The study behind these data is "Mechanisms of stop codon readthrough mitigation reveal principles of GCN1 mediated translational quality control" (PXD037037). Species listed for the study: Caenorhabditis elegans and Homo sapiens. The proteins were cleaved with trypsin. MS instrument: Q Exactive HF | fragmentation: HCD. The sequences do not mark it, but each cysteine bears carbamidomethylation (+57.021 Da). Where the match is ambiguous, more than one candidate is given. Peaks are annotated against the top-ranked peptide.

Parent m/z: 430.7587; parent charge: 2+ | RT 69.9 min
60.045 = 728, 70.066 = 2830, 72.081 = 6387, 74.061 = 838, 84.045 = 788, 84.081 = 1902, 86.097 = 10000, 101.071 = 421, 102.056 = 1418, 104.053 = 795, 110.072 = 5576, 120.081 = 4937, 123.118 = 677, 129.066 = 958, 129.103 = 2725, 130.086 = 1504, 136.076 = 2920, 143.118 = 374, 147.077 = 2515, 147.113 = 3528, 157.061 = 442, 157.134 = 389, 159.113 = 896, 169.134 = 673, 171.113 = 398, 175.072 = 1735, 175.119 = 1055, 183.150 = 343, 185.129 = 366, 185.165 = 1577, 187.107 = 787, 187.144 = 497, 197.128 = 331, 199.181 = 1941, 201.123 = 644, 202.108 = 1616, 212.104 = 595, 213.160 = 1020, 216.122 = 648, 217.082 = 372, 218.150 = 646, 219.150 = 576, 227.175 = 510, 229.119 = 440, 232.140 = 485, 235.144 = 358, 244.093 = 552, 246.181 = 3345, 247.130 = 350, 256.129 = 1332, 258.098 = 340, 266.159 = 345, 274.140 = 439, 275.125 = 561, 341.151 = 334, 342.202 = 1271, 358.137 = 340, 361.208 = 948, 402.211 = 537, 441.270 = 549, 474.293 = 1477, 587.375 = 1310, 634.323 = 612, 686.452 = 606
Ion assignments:
147.11	y1+ +K
246.18	y2+ +V
361.21	y3+ +D
474.29	y4+ +L
587.38	y5+ +I
686.45	y6+ +V
175.07	b2+ +SS
274.14	b3+ +V
129.10	y1-H2O+
130.09	y1-NH3+
157.06	b2-H2O+
256.13	b3-H2O+
60.05	a1+
147.08	a2+
159.11	int SV-CO
185.17	int VI-CO
187.11	int SV
199.18	int IL-CO
201.12	int LD-CO
213.16	int VI
227.18	int IL
229.12	int LD
342.20	int ILD
441.27	int VILD
72.08	imm(V)
84.08	imm(K-NH3)
86.10	imm(L/I)
Best hit: SSVILDVK
Chance of being right: 99%
Also possible: none found
Modified residues: none | Formula: C38H69N9O13 | Calculated monoisotopic mass: 859.5015 Da | Precursor mass error: +1.6 ppm | Share of listed intensity explained: 59% | Backbone bonds with an ion: 6 of 7 | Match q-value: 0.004 | Order not shown by the fragments: none